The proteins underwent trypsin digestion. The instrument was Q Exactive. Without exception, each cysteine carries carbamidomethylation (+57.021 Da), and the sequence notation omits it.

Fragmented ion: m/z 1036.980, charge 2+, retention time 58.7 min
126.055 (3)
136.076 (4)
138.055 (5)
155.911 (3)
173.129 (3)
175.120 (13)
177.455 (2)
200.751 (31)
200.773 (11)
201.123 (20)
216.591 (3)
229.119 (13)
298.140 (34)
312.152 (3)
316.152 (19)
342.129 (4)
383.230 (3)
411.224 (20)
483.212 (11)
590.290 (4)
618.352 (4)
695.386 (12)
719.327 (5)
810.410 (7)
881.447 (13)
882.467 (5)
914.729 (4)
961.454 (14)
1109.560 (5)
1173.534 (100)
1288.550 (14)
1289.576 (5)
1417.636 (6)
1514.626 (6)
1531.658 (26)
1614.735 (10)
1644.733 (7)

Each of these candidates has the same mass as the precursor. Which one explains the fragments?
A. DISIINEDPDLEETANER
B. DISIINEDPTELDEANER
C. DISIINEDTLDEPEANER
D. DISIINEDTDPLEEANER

A, i.e. DISIINEDPDLEETANER.

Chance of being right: 90%
Annotation: 175.120 is y1, 590.290 is y5, 719.327 is y6, 961.454 is y8, 1173.534 is y10, 1288.550 is y11, 1531.658 is y13, 1644.733 is y14, 229.119 is b2, 316.152 is b3, 1514.626 is y13-NH3, 298.140 is b3-H2O, 411.224 is b4-H2O, 201.123 is a2, 342.129 is int EDP